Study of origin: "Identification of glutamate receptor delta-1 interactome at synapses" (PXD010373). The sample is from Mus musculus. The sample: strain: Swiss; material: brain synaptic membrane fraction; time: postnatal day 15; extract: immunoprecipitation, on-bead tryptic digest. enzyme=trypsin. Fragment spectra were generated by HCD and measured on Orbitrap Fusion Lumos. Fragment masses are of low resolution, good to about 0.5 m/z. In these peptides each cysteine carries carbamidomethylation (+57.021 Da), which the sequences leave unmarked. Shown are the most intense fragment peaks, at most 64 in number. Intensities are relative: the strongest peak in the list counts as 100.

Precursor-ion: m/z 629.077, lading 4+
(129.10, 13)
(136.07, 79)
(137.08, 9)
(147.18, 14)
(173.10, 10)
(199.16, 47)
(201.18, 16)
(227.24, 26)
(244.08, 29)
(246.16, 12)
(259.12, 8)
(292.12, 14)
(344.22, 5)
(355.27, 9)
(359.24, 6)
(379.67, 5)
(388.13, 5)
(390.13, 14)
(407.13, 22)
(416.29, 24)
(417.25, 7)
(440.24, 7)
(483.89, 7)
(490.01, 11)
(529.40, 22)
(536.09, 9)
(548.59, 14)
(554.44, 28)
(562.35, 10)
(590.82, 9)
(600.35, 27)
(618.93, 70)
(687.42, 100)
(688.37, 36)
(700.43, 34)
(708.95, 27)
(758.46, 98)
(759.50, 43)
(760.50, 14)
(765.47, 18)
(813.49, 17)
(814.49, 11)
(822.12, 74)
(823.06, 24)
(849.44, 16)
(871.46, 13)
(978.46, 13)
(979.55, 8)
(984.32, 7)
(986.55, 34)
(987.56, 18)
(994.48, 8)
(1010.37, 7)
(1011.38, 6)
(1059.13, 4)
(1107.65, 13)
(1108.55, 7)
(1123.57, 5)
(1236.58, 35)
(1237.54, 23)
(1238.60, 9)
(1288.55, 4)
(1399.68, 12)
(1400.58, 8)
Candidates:
1. ILQNSHGVEEEYQDLASALGLVK | 99%
Molecular formula: C110H177N29O38
Theoretical neutral mass: 2512.2809 Da
Matched intensity: 74%
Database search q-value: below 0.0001
Source protein: Rho guanine nucleotide exchange factor 2 (Arhgef2, Q60875)
Residues whose order the peaks leave open: N4-V8
Fragment annotation:
687.42: y7
758.46: y8
136.07: immonium Y
822.12: b14++
618.93: b11++
199.16: a2
759.50: y8 M+1
688.37: y7 M+1
1236.58: b11
700.43: b12++
986.55: y10
554.44: b10++
600.35: y6
227.24: b2
416.29: y4
1237.54: b11 M+1
529.40: y5
987.56: y10 M+1
849.44: b8
147.18: y1
129.10: y1-H2O
871.46: y9
1107.65: b10
978.46: b9
1399.68: b12
246.16: y2
490.01: b9++
355.27: b3
1400.58: b12 M+1
1108.55: b10 M+1
417.25: y4 M+1
359.24: y3
344.22: y7++
379.67: y8++